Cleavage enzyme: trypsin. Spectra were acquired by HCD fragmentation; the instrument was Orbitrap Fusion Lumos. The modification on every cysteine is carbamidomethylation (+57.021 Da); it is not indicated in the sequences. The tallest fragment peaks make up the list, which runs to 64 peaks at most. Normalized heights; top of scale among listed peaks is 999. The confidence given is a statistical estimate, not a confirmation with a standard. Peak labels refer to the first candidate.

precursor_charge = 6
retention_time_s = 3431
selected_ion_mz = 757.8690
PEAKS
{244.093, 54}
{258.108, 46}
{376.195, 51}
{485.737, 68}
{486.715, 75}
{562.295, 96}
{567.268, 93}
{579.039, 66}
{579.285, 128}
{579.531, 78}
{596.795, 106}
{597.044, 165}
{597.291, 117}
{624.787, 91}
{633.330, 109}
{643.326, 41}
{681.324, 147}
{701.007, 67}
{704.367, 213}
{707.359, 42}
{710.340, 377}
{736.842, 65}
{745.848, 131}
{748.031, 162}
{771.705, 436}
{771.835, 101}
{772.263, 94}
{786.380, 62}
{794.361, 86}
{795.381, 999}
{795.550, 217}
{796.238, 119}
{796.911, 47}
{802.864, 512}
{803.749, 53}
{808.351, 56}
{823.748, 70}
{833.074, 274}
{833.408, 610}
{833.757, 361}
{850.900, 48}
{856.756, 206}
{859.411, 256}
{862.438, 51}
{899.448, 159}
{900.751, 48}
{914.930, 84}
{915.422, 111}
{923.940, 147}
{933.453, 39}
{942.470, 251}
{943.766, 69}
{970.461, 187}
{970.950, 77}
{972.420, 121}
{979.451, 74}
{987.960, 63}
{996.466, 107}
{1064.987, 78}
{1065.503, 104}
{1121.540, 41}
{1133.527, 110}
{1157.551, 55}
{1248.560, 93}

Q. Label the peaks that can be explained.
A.
244.093  internal-QD
258.108  internal-QE
376.195  y3+
485.737  y9++
486.715  b8++
562.295  y5+
567.268  y10++
624.787  y11++
633.330  y6+
681.324  y12++
704.367  y7+
710.340  b18+++
736.842  y13-H2O++
745.848  y13++
748.031  b19+++
771.705  b20+++
794.361  y14-NH3++
795.381  b21+++
802.864  y14++
833.074  b22+++
833.408  y8+
850.900  y15-NH3++
856.756  b23+++
859.411  y15++
899.448  b24+++
914.930  y16-H2O++
915.422  y16-NH3++
923.940  y16++
942.470  b25+++
970.461  y9+
972.420  b8+
979.451  y17-NH3++
987.960  y17++
996.466  b17++
1064.987  b18++
1121.540  b19++
1133.527  y10+
1248.560  y11+

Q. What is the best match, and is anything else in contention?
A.
  RHEAFESDLAAHQDRVEHIAALAQELNELDYHEAASVNSR (confidence 99%)

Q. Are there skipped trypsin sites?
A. 2, located after R1 and R15.

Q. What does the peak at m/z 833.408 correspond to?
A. The ion y8+ accounts for m/z 833.408: the last 8 residues (EAASVNSR), charge 1+.

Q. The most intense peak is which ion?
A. For m/z 795.381, the assignment is b21+++: the first 21 residues (RHEAFESDLAAHQDRVEHIAA), charge 3+.